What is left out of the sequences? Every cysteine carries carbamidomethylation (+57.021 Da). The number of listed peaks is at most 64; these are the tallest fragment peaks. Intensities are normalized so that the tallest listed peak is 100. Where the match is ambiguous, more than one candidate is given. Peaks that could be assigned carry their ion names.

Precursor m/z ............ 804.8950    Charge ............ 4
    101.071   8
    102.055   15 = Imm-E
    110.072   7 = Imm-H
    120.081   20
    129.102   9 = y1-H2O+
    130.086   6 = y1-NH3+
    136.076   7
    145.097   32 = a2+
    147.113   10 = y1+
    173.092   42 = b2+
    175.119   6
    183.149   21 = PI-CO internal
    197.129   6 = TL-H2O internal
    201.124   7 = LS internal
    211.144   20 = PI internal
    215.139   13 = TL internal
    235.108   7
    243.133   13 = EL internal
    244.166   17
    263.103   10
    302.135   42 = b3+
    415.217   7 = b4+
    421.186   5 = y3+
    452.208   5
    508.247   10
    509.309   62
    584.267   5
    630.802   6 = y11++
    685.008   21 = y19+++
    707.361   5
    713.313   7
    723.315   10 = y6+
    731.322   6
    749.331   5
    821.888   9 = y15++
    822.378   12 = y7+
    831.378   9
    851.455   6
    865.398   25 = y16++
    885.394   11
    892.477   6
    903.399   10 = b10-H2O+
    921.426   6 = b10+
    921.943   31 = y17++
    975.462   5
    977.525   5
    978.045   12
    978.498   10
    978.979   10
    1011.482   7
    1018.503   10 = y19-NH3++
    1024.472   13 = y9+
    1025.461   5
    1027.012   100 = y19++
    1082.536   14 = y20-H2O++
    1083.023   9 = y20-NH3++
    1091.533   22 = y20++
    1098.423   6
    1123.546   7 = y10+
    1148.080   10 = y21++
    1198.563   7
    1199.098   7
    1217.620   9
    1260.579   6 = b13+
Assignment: TAELSGSSSTLEPIISSSAHHVTTVNSTNCK picked at isotope +1 - 0.90
Bonds covered: 17 of 30 | Protein: Nuclear pore complex protein Nup153 (NUP153, P49790) | Protein positions: 556-586 | Organism: Homo sapiens

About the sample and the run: Taxonomy: Homo sapiens. Sample details: material: cell line; strain: A2780CP70. Digest: trypsin. How were the ions fragmented? By HCD.